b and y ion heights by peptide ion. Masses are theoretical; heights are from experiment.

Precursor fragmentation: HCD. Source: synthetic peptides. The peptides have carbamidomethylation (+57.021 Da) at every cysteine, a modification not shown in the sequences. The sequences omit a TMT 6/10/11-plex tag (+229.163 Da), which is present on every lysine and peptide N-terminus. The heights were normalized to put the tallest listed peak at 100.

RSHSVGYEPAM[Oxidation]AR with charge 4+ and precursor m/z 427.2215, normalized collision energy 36
175.119 : 21 = y1, 246.156 : 10 = y2, 281.144 : 17 = y5++, 285.166 : 1 = b6+++, 305.685 : 4 = b3++,
339.521 : 2 = b7+++, 349.201 : 20 = b4++, 386.271 : 2 = b1, 393.191 : 11 = y3, 398.735 : 15 = b5++,
427.246 : 100 = b6++, 464.229 : 16 = y4, 508.777 : 33 = b7++, 561.281 : 28 = y5, 573.299 : 27 = b8++,
621.825 : 2 = b9++, 697.394 : 2 = b4, 853.484 : 10 = b6

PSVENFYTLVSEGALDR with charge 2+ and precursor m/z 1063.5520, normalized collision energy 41
175.119 : 100 = y1, 290.146 : 6 = y2, 327.223 : 2 = b1, 403.230 : 6 = y3, 414.255 : 65 = b2,
474.267 : 6 = y4, 513.323 : 26 = b3, 531.289 : 54 = y5, 642.366 : 31 = b4, 660.331 : 7 = y6,
747.363 : 11 = y7, 756.409 : 42 = b5, 846.432 : 7 = y8, 903.477 : 27 = b6, 959.516 : 5 = y9,
1060.563 : 5 = y10, 1066.541 : 9 = b7, 1167.588 : 10 = b8, 1223.627 : 5 = y11, 1280.672 : 3 = b9,
1370.695 : 3 = y12, 1484.738 : 4 = y13

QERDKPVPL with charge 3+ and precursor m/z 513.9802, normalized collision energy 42
229.155 : 100 = y2, 322.190 : 6 = b3++, 328.223 : 1 = y3, 358.229 : 12 = b1, 379.703 : 26 = b4++,
487.271 : 11 = b2, 527.335 : 4 = y7++, 558.332 : 4 = b5++, 591.856 : 2 = y8++, 606.859 : 8 = b6++,
656.393 : 5 = b7++, 758.399 : 11 = b4, 782.534 : 4 = y5

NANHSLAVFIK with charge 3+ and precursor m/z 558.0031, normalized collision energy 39
333.680 : 64 = b4++, 344.213 : 4 = b1, 376.276 : 58 = y1, 377.196 : 100 = b5++, 415.250 : 9 = b2,
433.738 : 27 = b6++, 469.256 : 41 = b7++, 489.360 : 42 = y2, 518.790 : 3 = b8++, 529.293 : 64 = b3,
636.428 : 54 = y3, 666.352 : 7 = b4, 735.497 : 22 = y4, 753.384 : 4 = b5, 806.534 : 19 = y5,
866.468 : 1 = b6, 919.618 : 5 = y6, 937.505 : 2 = b7, 1006.650 : 2 = y7

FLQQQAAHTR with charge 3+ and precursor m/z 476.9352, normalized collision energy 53
175.119 : 25 = y1, 207.116 : 5 = y3++, 276.167 : 14 = y2, 377.239 : 100 = b1, 413.226 : 6 = y3,
484.263 : 5 = y4, 490.323 : 27 = b2, 555.300 : 4 = y5, 618.381 : 7 = b3, 746.440 : 1 = b4

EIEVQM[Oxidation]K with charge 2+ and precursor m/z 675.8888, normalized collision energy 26
359.213 : 80 = b1, 376.276 : 40 = y1, 472.297 : 60 = b2, 523.311 : 20 = y2, 601.339 : 100 = b3,
651.370 : 40 = y3, 700.408 : 60 = b4, 750.438 : 40 = y4, 828.466 : 40 = b5, 879.481 : 40 = y5,
992.565 : 60 = y6

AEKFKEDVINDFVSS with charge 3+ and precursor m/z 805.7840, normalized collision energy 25
193.082 : 89 = y2, 292.150 : 22 = y3, 710.942 : 22 = b6++, 768.455 : 100 = b7++, 817.990 : 33 = b8++,
874.532 : 44 = b9++, 931.553 : 11 = b10++, 989.067 : 44 = b11++, 1062.601 : 89 = b12++, 1112.135 : 78 = b13++

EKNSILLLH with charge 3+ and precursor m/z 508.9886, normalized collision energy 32
156.077 : 84 = y1, 269.161 : 13 = y2, 382.245 : 2 = y3, 415.760 : 1 = b3++, 459.276 : 9 = b4++,
515.818 : 34 = b5++, 572.361 : 92 = b6++, 628.903 : 100 = b7++, 685.445 : 28 = b8++

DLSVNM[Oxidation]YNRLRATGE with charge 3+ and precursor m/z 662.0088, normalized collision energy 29
148.060 : 49 = y1, 205.082 : 97 = y2, 306.130 : 29 = y3, 345.197 : 87 = b1, 377.167 : 13 = y4,
401.730 : 10 = y7++, 458.281 : 29 = b2, 458.752 : 22 = y8++, 533.268 : 32 = y5, 540.283 : 38 = y9++,
545.313 : 100 = b3, 613.801 : 6 = y10++, 644.382 : 67 = b4, 646.352 : 48 = y6, 669.837 : 19 = b9++,
726.379 : 7 = b10++, 758.425 : 55 = b5, 820.415 : 22 = y14++, 905.460 : 13 = b6